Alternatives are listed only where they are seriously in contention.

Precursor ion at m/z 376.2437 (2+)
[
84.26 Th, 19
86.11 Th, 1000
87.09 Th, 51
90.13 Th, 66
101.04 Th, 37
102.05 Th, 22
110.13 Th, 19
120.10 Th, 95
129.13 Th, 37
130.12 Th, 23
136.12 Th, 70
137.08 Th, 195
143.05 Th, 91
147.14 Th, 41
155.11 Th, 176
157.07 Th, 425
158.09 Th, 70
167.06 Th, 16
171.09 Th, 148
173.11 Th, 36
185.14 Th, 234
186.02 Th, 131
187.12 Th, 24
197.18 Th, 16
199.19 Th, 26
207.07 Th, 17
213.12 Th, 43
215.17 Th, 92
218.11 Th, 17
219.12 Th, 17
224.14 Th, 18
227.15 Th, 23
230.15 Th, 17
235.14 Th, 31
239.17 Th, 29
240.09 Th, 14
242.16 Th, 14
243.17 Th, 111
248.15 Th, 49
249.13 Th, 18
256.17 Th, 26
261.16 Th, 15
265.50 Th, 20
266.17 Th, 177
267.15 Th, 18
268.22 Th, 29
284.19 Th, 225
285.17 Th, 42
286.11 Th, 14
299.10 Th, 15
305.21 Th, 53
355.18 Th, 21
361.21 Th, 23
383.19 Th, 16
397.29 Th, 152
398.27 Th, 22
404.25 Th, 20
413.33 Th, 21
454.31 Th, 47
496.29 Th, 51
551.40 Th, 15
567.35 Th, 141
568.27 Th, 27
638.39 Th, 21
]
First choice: ALAVLEK(+8) [secure, 99%]
Molecular formula: C28[13C]6H62N6[15N]2O10
Precursor mass error: -0.3 ppm
Bonds covered: 5 of 6
From protein: Rho GTPase-activating protein 17 (ARHGAP17, Q68EM7)
Position in protein: 226-232
Species: Homo sapiens
Neutral mass: 750.473 Da
Annotation: 155.11 -> y1, 284.19 -> y2, 397.29 -> y3, 496.29 -> y4, 567.35 -> y5, 185.14 -> b2, 256.17 -> b3, 355.18 -> b4, 137.08 -> y1-H2O, 266.17 -> y2-H2O, 157.07 -> a2, 86.11 -> L/I immonium, 398.27 -> y3 iso1, 568.27 -> y5 iso1

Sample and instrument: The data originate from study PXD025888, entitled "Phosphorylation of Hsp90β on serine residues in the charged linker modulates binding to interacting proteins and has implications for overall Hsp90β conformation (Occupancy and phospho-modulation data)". The biological material was derived from Homo sapiens. The instrument was Orbitrap Fusion. MS2 resolution: low (0.5 m/z tolerance).